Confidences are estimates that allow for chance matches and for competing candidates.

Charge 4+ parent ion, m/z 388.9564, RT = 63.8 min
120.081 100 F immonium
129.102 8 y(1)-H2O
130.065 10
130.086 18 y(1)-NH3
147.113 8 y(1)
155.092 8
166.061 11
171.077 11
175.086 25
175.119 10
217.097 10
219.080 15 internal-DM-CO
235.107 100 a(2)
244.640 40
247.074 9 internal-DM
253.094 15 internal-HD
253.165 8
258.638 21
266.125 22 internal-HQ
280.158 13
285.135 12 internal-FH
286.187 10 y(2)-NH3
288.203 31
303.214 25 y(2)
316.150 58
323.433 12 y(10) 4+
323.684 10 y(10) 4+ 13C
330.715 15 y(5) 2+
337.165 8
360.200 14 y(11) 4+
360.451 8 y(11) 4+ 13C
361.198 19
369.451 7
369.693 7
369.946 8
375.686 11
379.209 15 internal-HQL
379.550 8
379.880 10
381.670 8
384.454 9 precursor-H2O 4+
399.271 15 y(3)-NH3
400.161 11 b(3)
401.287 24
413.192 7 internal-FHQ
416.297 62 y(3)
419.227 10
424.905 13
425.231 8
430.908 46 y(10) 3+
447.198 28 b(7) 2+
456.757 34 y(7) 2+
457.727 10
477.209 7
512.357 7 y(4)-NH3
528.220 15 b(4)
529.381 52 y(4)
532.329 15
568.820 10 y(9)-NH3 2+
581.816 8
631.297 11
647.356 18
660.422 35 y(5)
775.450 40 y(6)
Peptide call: DFHQLHDMLIRK, 0.99
Mods: none
Formula: C69H109N21O18S
Calculated mass: 1551.7980 Da
Error: -1.0 ppm
Matched intensity: 63%
Bond coverage: 11 of 11
Organism: Trichoplusia ni
Measured neutral mass: 1551.796 Da
Order not shown by the fragments: none

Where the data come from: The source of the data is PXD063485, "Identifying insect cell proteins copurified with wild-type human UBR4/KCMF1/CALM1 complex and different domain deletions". Sample source (organism): Trichoplusia ni. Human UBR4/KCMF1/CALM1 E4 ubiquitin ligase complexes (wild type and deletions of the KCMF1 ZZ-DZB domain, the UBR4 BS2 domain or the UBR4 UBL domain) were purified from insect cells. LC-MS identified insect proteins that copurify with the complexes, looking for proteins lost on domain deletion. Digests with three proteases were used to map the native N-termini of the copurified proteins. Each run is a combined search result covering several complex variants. Conditions of this sample: strain: High Five cells; material: purified recombinant human UBR4/KCMF1/CALM1 complex with copurified insect proteins; extract: HisTrap affinity and size-exclusion purification. The proteins underwent trypsin digestion. For these measurements the instrument was Orbitrap Exploris 480 and fragmentation was done by HCD.